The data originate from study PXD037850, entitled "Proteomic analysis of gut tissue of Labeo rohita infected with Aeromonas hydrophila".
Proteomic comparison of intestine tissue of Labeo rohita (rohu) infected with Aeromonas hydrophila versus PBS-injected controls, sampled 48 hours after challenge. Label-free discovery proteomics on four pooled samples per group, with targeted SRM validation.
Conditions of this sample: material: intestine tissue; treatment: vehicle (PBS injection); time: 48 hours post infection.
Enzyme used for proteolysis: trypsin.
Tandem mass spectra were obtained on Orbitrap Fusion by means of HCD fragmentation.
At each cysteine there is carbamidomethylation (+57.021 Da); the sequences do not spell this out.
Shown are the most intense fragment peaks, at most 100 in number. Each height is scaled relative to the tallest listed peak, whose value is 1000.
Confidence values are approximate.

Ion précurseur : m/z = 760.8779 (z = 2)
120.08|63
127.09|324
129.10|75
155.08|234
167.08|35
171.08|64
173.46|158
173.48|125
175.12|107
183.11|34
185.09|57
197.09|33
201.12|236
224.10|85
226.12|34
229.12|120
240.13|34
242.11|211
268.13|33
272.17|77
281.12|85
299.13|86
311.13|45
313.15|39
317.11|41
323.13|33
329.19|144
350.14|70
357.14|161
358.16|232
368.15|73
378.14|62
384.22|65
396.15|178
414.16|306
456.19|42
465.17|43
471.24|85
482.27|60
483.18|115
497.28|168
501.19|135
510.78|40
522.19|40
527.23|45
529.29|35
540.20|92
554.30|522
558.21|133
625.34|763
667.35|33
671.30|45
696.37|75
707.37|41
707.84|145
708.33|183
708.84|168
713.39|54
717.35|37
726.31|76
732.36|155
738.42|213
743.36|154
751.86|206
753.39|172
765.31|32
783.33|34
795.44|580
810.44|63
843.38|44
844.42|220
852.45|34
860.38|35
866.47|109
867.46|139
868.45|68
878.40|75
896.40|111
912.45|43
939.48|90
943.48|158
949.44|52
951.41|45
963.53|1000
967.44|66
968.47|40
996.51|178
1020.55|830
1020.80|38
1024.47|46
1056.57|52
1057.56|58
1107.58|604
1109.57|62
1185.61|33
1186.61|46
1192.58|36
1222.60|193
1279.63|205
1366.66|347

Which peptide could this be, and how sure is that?
GPSGDSGPAGIAGPAGPR
Probability correct: 99%
Competing matches: -

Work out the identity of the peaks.
mz,ion
963.53,y11
1020.55,y12
625.34,y7
1107.58,y13
795.44,y9
554.30,y6
1366.66,y16
127.09,a2
414.16,b5
155.08,b2
738.42,y8
242.11,b3
751.86,p-H2O++
1279.63,y15
1222.60,y14
396.15,b5-H2O
497.28,y5
357.14,int. PSGD
732.36,y17++
329.19,y3
501.19,b6
558.21,b7
483.18,b6-H2O
896.40,b11
866.47,y10
175.12,y1
540.20,b7-H2O
299.13,b4
224.10,b3-H2O
281.12,b4-H2O
272.17,y2
726.31,b9
878.40,b11-H2O
967.44,b12
482.27,y11++
185.09,int. PS
949.44,b12-H2O
1024.47,b13
317.11,int. GDSG
510.78,y12++
313.15,int. SGPA
167.08,int. PS-H2O
226.12,int. GPA
765.31,b10-H2O

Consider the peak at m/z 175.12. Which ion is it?
Assignment for m/z 175.12: y1, i.e. the last residue (R), charge 1+.

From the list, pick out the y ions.
y1, y2, y3, y5, y6, y7, y8, y9, y10, y11, y12, y13, y14, y15, y16 and y17.